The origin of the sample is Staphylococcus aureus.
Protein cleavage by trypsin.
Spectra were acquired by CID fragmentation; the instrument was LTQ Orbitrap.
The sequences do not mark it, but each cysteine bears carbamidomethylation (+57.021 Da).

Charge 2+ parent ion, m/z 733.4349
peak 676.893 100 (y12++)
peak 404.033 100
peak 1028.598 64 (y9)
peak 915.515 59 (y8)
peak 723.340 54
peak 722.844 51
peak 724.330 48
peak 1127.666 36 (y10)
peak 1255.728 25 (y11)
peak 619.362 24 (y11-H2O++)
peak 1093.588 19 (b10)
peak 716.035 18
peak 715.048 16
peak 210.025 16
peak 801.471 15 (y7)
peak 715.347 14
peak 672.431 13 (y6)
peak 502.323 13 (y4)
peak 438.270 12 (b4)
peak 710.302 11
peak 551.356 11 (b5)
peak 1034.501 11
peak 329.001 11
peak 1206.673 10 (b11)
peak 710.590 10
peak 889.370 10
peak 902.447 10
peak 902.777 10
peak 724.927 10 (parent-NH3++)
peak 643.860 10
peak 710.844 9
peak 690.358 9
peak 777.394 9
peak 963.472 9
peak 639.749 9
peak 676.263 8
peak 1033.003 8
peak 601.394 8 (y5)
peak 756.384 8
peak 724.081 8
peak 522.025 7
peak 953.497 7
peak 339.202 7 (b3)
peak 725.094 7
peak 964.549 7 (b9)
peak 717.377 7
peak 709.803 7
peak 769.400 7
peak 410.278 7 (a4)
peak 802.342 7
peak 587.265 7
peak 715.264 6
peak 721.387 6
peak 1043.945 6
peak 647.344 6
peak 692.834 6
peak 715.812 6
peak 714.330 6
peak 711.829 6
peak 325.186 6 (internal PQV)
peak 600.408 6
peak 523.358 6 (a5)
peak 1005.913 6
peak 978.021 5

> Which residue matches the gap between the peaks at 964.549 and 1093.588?
Gap: 129.039 | Match: glutamate (E) | Residue mass: 129.043

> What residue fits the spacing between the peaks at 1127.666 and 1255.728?
That is a gap of 128.062, so it matches glutamine (Q) (residue mass 128.059).

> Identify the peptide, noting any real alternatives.
LPQVINEAVEILK
Confidence: 99%